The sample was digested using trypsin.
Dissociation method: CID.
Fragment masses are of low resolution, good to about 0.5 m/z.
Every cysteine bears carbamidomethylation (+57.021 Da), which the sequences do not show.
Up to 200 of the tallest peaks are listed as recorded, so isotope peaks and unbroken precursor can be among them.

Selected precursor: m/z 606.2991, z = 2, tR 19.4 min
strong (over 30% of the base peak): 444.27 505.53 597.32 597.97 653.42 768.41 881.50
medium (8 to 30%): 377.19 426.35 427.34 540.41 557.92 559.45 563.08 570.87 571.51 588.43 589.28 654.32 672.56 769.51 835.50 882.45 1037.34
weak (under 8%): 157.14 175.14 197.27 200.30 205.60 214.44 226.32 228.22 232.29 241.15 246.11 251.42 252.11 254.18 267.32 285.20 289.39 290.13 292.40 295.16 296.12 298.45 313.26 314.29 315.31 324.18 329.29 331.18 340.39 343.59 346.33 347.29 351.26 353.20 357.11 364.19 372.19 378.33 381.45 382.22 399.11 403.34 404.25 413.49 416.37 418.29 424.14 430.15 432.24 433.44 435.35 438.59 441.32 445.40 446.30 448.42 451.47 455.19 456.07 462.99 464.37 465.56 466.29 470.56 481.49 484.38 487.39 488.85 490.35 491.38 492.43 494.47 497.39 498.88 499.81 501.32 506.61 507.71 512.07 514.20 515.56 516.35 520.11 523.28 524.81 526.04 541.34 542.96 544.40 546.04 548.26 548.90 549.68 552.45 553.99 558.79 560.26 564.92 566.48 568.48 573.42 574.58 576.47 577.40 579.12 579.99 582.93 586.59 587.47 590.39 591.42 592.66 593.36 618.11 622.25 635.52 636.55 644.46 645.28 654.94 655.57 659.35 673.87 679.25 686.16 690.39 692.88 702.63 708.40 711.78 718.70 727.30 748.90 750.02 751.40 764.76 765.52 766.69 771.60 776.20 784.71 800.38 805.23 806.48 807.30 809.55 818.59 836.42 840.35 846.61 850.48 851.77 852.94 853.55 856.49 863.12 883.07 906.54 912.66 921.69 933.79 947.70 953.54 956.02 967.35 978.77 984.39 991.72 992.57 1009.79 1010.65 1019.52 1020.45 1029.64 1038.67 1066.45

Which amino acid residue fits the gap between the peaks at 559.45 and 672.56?
The distance between the peaks is 113.11, which fits the residue mass of leucine or isoleucine (L/I), 113.08.

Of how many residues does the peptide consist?
10 amino acid residues.

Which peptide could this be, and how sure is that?
SDKIDLYSDR
Confidence in the match: 0.95

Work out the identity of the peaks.
768.41 [y6], 505.53 [y8^2], 597.32 [parent-H2O^2], 881.50 [y7], 444.27 [b4], 653.42 [y5], 769.51 [y6+i], 540.41 [y4], 882.45 [y7+i], 559.45 [b5], 835.50 [b7], 654.32 [y5+i], 377.19 [y3], 563.08 [y9^2], 427.34 [b4-NH3], 426.35 [b4-H2O], 672.56 [b6], 313.26 [b3-H2O], 331.18 [b3], 445.40 [b4+i], 560.26 [b5+i], 1020.45 [b9-NH3], 836.42 [b7+i]

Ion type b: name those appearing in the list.
b3, b4, b5, b6 and b7.

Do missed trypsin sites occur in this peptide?
Missed cleavages: 1; C-terminal to K3.

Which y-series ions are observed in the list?
y3, y4, y5, y6, y7, y8 and y9.

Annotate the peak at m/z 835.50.
It is b7 at m/z 835.50: the first 7 residues (SDKIDLY), charge 1+.